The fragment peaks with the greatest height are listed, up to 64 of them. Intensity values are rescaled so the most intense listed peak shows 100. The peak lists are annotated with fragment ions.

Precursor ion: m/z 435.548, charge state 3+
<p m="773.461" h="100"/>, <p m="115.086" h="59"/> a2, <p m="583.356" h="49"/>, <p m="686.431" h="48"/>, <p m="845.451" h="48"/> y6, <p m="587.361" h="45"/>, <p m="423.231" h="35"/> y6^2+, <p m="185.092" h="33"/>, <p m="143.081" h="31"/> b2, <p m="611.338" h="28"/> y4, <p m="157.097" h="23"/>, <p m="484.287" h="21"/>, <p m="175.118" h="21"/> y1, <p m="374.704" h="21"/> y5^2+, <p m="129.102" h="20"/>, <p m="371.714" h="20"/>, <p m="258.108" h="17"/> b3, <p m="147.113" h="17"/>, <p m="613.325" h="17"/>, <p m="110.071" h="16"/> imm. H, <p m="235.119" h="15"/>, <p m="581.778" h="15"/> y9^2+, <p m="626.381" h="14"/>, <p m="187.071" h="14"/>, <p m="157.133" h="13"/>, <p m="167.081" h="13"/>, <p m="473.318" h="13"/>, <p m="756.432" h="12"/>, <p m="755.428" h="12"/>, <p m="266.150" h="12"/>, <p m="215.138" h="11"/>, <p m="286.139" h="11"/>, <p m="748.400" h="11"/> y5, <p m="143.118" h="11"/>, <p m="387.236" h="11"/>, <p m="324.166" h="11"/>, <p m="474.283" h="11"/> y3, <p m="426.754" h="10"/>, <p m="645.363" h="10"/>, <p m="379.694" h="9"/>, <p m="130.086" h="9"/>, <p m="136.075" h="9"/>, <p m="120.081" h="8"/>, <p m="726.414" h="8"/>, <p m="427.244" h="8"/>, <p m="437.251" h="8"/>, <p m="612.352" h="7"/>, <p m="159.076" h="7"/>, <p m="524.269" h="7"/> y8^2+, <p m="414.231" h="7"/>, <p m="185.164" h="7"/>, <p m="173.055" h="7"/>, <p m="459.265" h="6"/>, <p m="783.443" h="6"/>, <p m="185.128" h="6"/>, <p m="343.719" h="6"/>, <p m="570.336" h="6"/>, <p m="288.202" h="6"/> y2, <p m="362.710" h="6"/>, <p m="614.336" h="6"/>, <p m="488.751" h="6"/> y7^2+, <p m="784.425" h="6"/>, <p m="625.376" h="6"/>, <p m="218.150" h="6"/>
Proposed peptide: AADAMPHHWIR
Match confidence: near certain, 99%
Other contenders: -
Modifications: none
Monoisotopic mass: 1303.6244 Da
Cleavages seen: 9 of 10
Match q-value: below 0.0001
Residues the ladder does not order: none

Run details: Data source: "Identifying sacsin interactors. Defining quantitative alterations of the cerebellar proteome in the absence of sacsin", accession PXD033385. The study's record names Homo sapiens and Mus musculus. Proteins were proteolysed with trypsin. Fragmentation = HCD.